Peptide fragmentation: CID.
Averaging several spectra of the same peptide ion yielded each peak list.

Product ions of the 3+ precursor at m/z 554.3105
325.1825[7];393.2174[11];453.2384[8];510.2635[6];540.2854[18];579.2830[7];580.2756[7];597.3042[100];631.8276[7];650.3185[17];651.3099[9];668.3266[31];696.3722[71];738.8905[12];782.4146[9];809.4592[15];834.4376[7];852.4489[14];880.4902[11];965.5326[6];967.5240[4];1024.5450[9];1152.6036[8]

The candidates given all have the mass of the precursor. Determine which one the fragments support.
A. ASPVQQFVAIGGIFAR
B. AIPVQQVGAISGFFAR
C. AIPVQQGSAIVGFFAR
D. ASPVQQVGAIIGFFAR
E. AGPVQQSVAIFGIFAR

C, i.e. AIPVQQGSAIVGFFAR. For the b and y ions, the match counts are 1 for A, 6 for B, 12 for C, 3 for D and 4 for E.

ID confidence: very strong
Fragment ions:
  325.18 internal PVQ
  393.22 y3
  453.24 internal PVQQ
  510.26 internal PVQQG
  540.29 y4
  580.28 y5-NH3
  597.30 y5
  631.83 y12-H2O²⁺
  696.37 y6
  738.89 y14²⁺
  809.46 y7
  834.44 b9-H2O
  852.45 b9
  880.49 y8
  965.53 b10
  967.52 y9
  1024.55 y10
  1152.60 y11